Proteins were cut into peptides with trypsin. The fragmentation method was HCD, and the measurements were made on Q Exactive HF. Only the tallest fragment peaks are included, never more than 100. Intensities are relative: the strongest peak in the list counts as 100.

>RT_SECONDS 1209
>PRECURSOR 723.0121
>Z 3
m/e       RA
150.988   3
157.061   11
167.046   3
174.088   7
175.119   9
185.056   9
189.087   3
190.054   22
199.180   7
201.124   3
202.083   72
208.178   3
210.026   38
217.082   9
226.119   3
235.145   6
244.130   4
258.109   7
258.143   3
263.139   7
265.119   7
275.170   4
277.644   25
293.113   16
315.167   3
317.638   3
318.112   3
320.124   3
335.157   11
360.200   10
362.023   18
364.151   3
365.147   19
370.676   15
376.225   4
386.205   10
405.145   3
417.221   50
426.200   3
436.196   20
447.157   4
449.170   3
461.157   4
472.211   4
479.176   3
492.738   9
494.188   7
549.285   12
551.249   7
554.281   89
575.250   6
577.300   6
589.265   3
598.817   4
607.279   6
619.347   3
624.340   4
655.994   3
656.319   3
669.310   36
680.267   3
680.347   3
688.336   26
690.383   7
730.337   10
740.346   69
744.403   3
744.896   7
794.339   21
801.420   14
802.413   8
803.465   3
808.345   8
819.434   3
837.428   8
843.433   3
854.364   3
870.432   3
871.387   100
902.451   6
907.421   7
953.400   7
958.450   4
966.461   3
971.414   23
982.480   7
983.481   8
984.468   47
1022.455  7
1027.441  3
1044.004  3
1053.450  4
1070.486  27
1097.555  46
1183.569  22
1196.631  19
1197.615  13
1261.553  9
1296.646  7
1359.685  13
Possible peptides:
#1 SNYEADKYVLIMAN(+0.98)HGGGAR, probability 99%
Error: -0.9 ppm
Bond coverage: 15 of 19
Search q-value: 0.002
Precursor neutral mass: 2166.014 Da
Residues the ladder does not order: S1-N2, A5-D6, G17-A19
Peak identities:
* 174.088 = a2
* 175.119 = y1
* 185.056 = b2-NH3
* 202.083 = b2
* 235.145 = YV-CO internal
* 244.130 = DK internal
* 263.139 = YV internal
* 265.119 = YE-CO internal
* 277.644 = y6^2
* 293.113 = YE internal
* 315.167 = ADK internal
* 318.112 = MAN(+0.98) internal
* 335.157 = y7^2
* 360.200 = y4
* 364.151 = YEA internal
* 365.147 = b3
* 370.676 = y8^2
* 376.225 = YVL internal
* 417.221 = y5
* 436.196 = y9^2
* 479.176 = YEAD internal
* 492.738 = y10^2
* 494.188 = b4
* 549.285 = y11^2
* 554.281 = y6
* 598.817 = y12^2
* 655.994 = y18^3
* 669.310 = y7
* 680.347 = y13^2
* 740.346 = y8
* 744.403 = y14^2
* 808.345 = b7
* 837.428 = y16^2
* 854.364 = y9-NH3
* 871.387 = y9
* 953.400 = b8-H2O
* 971.414 = b8
* 983.481 = y18^2
* 984.468 = y10
* 1053.450 = b9-NH3
* 1070.486 = b9
* 1097.555 = y11
* 1183.569 = b10
* 1196.631 = y12
* 1296.646 = b11
* 1359.685 = y13